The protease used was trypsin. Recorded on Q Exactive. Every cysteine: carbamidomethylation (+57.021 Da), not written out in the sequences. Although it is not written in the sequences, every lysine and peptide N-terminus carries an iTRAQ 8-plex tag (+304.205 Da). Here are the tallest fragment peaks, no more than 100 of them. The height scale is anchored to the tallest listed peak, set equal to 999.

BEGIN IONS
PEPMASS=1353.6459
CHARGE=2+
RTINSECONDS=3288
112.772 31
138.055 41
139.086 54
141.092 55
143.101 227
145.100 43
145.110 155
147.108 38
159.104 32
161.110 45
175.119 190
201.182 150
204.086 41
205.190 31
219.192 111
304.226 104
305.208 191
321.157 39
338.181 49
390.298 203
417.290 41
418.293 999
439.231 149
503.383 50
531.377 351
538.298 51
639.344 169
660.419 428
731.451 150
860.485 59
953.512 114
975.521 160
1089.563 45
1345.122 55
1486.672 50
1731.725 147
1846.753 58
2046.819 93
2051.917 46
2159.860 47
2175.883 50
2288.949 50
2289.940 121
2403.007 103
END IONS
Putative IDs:
1. LIEAEDNMNCQMSNITVTYR [very strong]
Formula: C105[13C]7H184N31[15N]O39S3
Calculated mass: 2705.2766 Da
Mass error: +0.2 ppm
Share of listed intensity explained: 74%
Observed mass: 2705.277 Da
Peaks accounted for: 418.293 [b1]; 660.419 [b3]; 531.377 [b2]; 390.298 [a1]; 305.208 [intact tag]; 175.119 [y1]; 639.344 [y5]; 975.521 [b6]; 731.451 [b4]; 439.231 [y3]; 1731.725 [y14]; 2289.940 [y19 iso1]; 953.512 [y8]; 2046.819 [y17]; 860.485 [b5]; 1846.753 [y15]; 1345.122 [precursor-17^2+]; 538.298 [y4]; 2175.883 [y18]; 503.383 [a2]; 1486.672 [y12]; 2288.949 [y19]; 338.181 [y2]; 1089.563 [b7]; 321.157 [y2-17]